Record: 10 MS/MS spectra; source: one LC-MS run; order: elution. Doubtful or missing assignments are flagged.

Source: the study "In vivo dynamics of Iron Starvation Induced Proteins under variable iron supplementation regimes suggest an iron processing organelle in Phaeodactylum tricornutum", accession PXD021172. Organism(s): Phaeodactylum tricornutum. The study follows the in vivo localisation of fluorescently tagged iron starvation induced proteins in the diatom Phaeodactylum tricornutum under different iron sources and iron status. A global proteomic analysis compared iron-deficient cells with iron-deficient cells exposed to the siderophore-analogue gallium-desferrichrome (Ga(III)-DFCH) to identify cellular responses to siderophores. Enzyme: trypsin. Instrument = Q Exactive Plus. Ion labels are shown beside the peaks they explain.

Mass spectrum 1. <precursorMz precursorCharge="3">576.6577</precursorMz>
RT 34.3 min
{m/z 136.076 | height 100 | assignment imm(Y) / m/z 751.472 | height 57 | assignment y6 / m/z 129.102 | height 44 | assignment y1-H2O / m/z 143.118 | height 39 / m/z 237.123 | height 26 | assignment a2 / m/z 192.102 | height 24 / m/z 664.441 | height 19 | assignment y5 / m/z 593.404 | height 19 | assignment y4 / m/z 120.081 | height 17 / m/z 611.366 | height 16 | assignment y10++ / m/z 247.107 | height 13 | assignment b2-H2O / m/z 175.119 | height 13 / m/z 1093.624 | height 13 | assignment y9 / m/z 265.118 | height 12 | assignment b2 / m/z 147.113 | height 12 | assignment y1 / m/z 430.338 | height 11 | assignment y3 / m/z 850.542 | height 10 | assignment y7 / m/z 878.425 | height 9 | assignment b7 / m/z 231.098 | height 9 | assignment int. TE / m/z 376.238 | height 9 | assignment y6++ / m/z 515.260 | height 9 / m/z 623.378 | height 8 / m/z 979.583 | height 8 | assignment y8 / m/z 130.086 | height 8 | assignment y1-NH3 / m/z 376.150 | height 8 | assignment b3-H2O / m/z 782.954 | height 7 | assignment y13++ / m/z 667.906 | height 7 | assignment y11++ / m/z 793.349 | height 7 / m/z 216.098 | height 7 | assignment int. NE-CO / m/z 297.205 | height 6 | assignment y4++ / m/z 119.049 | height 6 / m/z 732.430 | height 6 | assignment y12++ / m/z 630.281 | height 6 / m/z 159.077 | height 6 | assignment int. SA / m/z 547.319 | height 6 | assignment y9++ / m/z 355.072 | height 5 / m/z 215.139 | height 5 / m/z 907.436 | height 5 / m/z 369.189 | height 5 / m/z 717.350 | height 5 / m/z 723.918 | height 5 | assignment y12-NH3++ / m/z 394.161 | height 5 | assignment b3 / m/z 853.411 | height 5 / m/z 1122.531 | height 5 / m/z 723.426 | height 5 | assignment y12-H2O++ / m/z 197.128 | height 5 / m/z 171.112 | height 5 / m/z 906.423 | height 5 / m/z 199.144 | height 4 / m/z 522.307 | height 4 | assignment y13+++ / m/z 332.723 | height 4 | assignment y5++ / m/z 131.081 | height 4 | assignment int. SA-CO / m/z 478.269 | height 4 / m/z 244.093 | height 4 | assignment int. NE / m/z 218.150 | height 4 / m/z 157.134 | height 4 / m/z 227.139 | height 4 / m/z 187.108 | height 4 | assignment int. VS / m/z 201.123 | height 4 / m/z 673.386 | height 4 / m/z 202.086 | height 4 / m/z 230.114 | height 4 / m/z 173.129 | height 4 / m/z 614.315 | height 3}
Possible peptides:
- YTEIKNEVSAYLK[Trimethyl]K - probable
Theoretical neutral mass: 1726.9505 Da
Explained intensity: 69%
Organism: Phaeodactylum tricornutum
Measured neutral mass: 1726.951 Da

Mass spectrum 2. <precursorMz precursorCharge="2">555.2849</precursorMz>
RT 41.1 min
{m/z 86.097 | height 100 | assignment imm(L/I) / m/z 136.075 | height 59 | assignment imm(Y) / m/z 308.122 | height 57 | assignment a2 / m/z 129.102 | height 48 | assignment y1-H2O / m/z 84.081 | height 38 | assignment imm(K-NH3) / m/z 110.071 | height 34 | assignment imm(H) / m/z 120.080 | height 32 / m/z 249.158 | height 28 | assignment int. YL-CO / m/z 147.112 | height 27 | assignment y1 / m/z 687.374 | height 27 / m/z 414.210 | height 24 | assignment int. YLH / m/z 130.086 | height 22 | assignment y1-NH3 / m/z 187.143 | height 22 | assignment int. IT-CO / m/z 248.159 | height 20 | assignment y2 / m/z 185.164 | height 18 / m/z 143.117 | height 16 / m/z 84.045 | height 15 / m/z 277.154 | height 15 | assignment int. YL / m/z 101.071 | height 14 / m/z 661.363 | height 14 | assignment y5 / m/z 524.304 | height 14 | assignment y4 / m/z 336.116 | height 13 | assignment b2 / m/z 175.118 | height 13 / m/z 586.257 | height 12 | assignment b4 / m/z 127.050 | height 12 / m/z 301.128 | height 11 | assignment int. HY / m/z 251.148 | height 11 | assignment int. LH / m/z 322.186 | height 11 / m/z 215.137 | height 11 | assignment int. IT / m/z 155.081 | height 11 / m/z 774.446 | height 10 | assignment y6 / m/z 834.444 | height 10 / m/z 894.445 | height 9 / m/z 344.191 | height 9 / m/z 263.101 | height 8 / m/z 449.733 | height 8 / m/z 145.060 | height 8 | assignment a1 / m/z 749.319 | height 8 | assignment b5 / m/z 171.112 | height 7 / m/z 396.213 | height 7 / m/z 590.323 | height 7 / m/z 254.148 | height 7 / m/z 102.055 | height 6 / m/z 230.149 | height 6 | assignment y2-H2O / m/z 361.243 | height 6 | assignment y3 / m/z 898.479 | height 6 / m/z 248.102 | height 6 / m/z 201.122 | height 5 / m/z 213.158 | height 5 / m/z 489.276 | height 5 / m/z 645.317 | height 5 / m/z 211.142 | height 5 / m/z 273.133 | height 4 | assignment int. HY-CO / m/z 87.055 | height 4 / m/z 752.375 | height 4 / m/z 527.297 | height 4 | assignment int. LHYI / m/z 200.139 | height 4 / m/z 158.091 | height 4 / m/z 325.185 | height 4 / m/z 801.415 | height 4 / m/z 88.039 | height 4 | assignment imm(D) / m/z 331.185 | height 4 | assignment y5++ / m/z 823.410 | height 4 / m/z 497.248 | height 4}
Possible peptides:
- [Carbamidomethyl]-DYLHYITK - possible
- D[Carbamidomethyl]YLHYITK - unlikely
Measured neutral mass: 1108.555 Da

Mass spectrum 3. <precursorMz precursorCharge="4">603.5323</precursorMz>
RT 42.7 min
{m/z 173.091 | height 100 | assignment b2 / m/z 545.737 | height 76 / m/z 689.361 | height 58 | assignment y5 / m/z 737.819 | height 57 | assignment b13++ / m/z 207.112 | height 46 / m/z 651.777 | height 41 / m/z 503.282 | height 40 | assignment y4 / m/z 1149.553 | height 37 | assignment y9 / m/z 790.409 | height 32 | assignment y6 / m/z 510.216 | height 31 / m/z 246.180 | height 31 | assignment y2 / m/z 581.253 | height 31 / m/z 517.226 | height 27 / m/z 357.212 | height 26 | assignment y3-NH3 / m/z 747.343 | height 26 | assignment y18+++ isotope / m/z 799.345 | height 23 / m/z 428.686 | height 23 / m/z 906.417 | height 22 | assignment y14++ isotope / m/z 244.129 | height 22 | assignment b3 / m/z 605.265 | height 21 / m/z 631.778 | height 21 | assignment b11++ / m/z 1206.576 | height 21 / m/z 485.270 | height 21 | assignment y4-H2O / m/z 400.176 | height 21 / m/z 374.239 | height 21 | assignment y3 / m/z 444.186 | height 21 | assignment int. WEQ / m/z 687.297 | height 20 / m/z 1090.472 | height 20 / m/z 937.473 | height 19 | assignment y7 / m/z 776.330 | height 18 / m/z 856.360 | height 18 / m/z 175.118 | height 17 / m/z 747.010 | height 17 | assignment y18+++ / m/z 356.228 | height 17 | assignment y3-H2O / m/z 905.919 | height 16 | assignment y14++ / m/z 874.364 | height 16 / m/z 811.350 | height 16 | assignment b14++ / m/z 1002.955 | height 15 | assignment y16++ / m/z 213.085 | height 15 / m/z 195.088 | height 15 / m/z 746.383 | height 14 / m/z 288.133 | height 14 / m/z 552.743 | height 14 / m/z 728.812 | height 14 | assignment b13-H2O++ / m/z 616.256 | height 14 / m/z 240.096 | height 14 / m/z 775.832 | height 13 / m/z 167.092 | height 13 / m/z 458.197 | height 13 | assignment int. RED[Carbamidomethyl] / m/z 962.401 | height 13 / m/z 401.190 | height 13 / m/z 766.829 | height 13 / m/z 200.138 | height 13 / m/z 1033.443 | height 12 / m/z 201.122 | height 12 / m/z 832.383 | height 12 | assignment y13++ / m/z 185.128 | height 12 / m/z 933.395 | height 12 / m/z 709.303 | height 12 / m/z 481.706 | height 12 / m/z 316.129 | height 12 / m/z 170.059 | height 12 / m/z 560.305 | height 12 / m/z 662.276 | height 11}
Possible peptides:
- TAAYGHFGRED[Carbamidomethyl]PDFTWEQVK - unlikely
- TAAYGHFGRE[Carbamidomethyl]DPDFTWEQVK - unlikely
Measured neutral mass: 2410.100 Da

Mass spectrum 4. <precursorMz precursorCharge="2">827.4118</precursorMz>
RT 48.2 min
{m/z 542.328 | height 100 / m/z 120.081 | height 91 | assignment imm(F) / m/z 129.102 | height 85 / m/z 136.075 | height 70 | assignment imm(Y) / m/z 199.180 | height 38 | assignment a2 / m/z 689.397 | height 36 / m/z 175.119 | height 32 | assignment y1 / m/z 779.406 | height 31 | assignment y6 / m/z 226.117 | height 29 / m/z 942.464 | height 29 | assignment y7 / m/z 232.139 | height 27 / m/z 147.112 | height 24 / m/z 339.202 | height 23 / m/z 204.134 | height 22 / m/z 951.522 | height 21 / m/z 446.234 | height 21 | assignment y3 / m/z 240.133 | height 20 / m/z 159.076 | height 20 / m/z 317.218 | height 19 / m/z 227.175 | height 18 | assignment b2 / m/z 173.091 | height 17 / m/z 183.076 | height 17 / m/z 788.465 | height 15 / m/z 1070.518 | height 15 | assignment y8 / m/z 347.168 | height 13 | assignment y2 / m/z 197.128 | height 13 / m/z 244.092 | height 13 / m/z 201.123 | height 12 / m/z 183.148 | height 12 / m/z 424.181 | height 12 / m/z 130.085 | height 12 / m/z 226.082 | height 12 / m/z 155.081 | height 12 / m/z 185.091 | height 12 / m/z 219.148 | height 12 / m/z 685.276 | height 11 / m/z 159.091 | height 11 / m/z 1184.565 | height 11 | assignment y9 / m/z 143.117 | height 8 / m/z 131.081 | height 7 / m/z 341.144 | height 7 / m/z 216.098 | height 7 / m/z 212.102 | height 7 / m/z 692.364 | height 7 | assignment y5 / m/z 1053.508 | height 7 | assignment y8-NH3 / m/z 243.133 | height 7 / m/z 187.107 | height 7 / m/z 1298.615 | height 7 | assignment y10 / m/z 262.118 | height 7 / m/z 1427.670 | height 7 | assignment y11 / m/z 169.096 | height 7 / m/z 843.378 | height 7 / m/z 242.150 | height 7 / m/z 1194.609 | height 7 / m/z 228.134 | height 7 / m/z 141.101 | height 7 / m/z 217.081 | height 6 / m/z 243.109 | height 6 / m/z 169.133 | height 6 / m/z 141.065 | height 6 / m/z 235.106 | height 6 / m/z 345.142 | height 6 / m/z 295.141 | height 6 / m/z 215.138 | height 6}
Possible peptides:
- LLENNQYSFVVD[Carbamidomethyl]R - likely
Measured neutral mass: 1652.809 Da

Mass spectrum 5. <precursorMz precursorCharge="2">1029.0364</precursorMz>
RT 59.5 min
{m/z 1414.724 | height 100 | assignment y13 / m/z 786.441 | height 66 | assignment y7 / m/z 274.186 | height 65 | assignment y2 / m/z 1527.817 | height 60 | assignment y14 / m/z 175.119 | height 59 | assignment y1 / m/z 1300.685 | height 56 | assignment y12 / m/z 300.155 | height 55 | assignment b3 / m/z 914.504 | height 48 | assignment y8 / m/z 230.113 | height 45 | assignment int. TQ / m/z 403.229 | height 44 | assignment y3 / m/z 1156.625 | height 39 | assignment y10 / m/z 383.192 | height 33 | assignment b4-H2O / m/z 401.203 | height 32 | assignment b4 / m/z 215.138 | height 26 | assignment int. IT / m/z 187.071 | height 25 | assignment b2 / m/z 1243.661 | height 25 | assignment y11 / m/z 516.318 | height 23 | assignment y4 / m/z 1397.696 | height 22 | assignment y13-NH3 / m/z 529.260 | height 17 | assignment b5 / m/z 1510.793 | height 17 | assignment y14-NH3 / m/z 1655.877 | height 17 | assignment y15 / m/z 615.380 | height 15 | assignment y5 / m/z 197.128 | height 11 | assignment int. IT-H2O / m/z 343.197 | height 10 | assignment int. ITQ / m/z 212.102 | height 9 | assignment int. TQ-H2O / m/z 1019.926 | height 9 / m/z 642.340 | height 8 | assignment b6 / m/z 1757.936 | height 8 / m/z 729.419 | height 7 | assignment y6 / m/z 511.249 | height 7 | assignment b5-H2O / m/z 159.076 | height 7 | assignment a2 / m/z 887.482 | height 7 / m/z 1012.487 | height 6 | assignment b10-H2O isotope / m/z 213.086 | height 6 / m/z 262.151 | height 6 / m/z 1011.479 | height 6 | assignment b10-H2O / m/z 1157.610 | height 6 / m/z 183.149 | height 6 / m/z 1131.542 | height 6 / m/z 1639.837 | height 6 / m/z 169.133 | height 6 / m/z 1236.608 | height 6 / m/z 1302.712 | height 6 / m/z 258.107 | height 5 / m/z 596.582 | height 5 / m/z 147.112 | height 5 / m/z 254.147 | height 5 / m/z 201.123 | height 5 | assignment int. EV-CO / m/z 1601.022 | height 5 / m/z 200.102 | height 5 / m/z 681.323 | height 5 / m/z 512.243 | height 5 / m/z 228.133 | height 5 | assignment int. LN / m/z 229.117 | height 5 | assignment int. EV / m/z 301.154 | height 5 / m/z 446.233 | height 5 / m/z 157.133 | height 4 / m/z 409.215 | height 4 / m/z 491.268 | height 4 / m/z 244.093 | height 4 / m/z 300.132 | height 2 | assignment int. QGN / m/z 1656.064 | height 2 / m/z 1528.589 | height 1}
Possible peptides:
- DAITQLNGSELQGNVIEVR at M+1 - confident
Theoretical neutral mass: 2055.0596 Da
Explained intensity: 87%
Organism: Phaeodactylum tricornutum
Measured neutral mass: 2056.058 Da (M+1 peak)

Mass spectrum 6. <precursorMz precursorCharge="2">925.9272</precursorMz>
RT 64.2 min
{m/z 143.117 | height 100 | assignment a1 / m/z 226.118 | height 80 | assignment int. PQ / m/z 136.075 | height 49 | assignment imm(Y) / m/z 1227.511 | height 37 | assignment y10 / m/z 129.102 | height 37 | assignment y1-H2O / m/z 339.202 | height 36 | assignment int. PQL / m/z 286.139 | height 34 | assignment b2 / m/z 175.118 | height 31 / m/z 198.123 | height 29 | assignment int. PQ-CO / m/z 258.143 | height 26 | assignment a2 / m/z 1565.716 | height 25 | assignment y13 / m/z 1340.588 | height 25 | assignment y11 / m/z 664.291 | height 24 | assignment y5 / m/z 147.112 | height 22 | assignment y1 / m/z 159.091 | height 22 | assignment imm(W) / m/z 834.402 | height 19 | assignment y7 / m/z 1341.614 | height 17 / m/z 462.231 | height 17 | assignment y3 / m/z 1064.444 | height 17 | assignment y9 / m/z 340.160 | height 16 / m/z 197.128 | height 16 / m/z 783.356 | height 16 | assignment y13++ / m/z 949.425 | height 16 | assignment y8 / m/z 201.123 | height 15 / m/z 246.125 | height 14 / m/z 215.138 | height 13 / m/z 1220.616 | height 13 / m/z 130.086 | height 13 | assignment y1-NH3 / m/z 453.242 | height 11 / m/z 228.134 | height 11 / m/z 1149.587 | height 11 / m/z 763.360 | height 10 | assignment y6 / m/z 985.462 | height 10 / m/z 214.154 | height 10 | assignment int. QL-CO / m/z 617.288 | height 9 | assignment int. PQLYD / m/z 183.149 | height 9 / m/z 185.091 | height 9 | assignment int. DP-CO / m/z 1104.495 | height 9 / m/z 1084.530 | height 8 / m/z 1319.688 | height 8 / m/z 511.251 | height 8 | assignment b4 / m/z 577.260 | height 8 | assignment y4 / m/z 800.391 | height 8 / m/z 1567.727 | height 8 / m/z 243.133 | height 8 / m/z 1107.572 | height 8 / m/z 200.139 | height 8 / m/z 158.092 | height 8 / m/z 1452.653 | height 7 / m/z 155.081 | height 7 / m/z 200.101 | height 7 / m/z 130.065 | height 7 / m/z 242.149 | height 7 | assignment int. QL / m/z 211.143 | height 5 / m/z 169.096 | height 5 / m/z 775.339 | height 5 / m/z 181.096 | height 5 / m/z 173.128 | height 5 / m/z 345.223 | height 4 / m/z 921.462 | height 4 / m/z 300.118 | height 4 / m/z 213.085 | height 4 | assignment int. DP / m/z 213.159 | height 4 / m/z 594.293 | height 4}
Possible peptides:
- [Carbamidomethyl]-IDPQLYDDAVSDWEK - possible
- ID[Carbamidomethyl]PQLYDDAVSDWEK - unlikely
Measured neutral mass: 1849.840 Da

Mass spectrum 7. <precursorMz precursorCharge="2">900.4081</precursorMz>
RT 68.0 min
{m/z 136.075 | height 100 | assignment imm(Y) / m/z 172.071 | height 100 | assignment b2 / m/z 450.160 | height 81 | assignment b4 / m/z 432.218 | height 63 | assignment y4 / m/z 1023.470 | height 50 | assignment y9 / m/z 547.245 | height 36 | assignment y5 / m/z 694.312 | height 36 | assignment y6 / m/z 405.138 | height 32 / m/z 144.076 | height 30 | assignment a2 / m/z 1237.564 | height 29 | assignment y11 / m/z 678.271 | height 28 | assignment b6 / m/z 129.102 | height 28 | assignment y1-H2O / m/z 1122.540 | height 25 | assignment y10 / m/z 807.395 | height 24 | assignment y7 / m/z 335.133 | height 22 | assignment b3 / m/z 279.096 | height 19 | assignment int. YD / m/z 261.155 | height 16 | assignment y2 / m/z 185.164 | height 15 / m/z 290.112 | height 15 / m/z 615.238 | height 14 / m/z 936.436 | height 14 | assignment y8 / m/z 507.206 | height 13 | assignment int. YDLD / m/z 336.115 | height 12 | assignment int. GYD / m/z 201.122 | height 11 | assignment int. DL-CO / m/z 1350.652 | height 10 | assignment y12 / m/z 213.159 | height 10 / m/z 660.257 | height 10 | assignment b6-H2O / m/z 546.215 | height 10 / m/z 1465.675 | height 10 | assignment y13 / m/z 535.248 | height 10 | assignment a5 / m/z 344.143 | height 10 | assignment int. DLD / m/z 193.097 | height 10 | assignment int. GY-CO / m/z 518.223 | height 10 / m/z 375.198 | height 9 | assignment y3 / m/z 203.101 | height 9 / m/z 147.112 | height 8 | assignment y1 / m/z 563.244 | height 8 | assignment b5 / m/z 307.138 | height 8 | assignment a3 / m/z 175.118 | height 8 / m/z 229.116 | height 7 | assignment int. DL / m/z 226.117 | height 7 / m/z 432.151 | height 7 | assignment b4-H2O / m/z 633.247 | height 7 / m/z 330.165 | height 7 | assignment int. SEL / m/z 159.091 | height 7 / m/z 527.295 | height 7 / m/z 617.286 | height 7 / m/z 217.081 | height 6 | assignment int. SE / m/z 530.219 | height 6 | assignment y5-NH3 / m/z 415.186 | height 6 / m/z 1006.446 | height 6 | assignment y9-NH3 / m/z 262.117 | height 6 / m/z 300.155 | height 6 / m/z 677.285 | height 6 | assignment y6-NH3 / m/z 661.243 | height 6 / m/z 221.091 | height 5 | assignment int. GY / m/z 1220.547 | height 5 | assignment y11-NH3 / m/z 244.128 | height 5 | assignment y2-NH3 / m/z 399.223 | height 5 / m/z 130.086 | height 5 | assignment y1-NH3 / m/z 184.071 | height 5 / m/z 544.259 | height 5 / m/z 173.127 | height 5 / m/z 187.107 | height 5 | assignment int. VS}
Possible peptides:
- [Carbamidomethyl]-GGYDLDVSELFDGNNK - possible
Measured neutral mass: 1798.802 Da

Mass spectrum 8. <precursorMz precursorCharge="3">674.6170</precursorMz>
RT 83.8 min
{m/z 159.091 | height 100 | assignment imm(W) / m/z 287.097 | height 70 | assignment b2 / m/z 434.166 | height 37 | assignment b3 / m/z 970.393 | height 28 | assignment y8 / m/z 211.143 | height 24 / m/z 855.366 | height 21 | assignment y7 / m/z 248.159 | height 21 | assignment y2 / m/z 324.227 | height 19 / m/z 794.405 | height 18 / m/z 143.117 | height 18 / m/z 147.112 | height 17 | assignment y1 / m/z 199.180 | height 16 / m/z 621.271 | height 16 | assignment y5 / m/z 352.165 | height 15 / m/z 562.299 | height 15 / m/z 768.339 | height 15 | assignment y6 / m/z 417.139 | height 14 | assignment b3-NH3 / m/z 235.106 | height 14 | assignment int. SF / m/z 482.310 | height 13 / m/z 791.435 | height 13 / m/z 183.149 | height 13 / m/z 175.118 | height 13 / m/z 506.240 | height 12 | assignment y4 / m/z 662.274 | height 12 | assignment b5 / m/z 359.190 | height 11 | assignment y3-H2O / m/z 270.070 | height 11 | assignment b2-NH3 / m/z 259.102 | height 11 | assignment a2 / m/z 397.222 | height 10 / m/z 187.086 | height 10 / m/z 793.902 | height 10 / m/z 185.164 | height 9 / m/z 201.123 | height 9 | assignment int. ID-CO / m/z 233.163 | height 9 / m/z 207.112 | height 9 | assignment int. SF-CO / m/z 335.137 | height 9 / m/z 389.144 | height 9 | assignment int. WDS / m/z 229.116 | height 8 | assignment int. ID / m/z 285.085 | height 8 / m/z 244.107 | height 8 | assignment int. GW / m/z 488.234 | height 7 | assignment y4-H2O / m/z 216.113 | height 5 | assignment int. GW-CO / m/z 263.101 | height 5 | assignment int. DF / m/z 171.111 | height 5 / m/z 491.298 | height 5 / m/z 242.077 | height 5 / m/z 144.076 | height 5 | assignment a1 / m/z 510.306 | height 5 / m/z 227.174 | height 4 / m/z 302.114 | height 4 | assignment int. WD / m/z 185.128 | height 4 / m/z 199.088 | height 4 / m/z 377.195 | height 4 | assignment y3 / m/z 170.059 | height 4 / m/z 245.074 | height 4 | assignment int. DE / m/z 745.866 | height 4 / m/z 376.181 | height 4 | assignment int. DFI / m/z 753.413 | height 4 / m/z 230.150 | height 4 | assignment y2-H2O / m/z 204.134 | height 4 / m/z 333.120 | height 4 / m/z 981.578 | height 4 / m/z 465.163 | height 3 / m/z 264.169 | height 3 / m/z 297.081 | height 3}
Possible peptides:
- [Carbamidomethyl]-NDFIDFGWDSFDEETK - likely
- ND[Carbamidomethyl]FIDFGWDSFDEETK - unlikely
Measured neutral mass: 2020.829 Da

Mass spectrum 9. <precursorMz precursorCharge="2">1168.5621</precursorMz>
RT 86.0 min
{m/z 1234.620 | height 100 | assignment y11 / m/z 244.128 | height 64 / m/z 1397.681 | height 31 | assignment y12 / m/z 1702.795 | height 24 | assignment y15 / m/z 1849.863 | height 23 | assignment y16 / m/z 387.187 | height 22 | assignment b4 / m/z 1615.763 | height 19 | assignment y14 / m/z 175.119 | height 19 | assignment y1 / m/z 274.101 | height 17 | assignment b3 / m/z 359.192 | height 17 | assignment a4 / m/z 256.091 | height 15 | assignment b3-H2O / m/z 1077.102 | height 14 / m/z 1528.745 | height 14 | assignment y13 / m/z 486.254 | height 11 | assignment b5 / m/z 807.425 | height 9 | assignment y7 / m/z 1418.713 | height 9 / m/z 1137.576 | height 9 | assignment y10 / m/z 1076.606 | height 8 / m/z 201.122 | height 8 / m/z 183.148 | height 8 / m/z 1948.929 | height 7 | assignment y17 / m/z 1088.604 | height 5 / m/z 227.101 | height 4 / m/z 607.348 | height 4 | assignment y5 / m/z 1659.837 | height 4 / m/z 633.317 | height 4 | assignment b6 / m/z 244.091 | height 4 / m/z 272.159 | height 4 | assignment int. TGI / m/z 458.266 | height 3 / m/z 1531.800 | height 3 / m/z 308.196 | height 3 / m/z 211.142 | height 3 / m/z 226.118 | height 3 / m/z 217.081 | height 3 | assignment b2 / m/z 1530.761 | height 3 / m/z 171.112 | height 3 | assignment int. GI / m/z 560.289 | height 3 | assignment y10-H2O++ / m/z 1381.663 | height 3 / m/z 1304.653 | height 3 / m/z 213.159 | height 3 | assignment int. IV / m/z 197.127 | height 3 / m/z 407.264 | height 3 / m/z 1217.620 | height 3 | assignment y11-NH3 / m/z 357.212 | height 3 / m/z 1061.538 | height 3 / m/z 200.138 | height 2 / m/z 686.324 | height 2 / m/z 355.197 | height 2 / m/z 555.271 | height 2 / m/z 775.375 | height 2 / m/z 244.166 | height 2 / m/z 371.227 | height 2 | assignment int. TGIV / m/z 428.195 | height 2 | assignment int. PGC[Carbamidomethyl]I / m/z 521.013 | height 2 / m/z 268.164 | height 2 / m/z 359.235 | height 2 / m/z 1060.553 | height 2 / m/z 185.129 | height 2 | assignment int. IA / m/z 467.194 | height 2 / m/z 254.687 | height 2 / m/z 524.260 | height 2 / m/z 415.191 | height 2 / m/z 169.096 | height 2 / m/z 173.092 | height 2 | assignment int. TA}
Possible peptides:
- DTGIVFSSMYPGC[Carbamidomethyl]IAETALFR at M+1 - confident
Theoretical neutral mass: 2334.1024 Da
Explained intensity: 65%
Organism: Phaeodactylum tricornutum
Measured neutral mass: 2335.110 Da (M+1 peak)

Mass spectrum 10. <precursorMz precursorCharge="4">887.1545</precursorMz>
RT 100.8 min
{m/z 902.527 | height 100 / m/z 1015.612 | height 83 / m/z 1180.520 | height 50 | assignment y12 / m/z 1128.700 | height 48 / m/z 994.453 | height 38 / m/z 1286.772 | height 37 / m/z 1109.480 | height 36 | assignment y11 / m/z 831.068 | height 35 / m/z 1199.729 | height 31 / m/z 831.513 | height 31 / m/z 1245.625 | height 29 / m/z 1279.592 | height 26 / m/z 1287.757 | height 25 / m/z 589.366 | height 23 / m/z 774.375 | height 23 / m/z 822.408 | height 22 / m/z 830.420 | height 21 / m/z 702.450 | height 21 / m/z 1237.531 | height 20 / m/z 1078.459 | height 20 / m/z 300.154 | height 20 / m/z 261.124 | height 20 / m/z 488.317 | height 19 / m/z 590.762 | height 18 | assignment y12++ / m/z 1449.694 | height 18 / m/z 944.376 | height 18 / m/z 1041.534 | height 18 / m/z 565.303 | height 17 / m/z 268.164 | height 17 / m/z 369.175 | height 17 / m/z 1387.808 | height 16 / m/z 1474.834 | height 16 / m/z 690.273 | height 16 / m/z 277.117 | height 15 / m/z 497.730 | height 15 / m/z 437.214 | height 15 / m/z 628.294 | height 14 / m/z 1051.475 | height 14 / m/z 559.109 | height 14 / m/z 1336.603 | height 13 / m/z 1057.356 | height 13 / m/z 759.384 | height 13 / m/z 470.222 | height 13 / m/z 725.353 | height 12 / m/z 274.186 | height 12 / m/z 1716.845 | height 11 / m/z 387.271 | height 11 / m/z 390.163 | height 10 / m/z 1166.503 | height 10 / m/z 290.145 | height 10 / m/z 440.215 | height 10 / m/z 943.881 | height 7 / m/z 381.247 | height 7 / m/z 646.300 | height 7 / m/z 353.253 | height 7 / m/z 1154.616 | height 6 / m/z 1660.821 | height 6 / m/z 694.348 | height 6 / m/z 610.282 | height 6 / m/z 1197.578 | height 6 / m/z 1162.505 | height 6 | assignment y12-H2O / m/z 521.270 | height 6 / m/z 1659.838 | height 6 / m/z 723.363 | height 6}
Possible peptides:
- WFTFSPAKN[Deamidated]ALDAGQDAVEAGSTAPGTMSSAESDK - unlikely
- WFTFSPAKNALDAGQ[Deamidated]DAVEAGSTAPGTMSSAESDK - unlikely
Measured neutral mass: 3544.589 Da